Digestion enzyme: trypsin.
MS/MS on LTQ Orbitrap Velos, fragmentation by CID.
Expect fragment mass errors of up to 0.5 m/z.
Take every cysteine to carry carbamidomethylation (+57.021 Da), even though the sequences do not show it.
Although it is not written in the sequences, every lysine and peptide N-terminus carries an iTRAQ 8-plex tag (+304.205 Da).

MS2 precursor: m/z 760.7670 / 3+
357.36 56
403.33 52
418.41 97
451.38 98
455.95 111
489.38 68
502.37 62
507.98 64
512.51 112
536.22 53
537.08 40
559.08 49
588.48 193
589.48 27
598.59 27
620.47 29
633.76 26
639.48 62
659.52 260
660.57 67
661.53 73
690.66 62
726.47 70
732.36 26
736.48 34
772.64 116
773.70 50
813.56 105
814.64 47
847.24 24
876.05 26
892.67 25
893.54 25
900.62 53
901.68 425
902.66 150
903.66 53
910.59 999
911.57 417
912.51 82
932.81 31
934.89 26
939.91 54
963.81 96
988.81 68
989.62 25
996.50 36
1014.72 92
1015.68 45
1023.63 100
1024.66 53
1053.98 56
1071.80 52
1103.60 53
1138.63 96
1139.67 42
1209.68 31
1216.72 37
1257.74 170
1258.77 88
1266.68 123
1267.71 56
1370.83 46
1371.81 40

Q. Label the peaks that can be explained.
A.
m/z 403.33: y3
m/z 502.37: y4
m/z 639.48: y5
m/z 726.47: y6
m/z 813.56: y7
m/z 910.59: y8
m/z 455.95: y8²⁺
m/z 1023.63: y9
m/z 512.51: y9²⁺
m/z 1138.63: y10
m/z 1209.68: y11
m/z 1266.68: y12
m/z 690.66: y13²⁺
m/z 847.24: y16²⁺
m/z 418.41: b1
m/z 489.38: b2
m/z 588.48: b3
m/z 659.52: b4
m/z 772.64: b5
m/z 901.68: b6
m/z 451.38: b6²⁺
m/z 1014.72: b7
m/z 1071.80: b8
m/z 1257.74: b10
m/z 1370.83: b11
m/z 620.47: b10-H2O²⁺
m/z 589.48: b3 M+1
m/z 660.57: b4 M+1
m/z 773.70: b5 M+1
m/z 814.64: y7 M+1
m/z 902.66: b6 M+1
m/z 911.57: y8 M+1
m/z 1015.68: b7 M+1
m/z 1024.66: y9 M+1
m/z 1139.67: y10 M+1
m/z 1258.77: b10 M+1
m/z 1267.71: y12 M+1
m/z 1371.81: b11 M+1

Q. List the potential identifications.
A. IAVALEIGADLPSSHVIDR
Certainty: 0.99

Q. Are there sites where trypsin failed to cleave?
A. There are none.

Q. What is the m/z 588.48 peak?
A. The identity of the m/z 588.48 peak is b3: the first 3 residues (IAV), charge 1+.

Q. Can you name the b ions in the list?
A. b1, b2, b3, b4, b5, b6, b7, b8, b10 and b11.

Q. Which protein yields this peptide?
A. Protein arginine N-methyltransferase 5 (Prmt5, A6KGU5, Rattus norvegicus), residues 202 to 220; number of other genes with the same peptide: 1.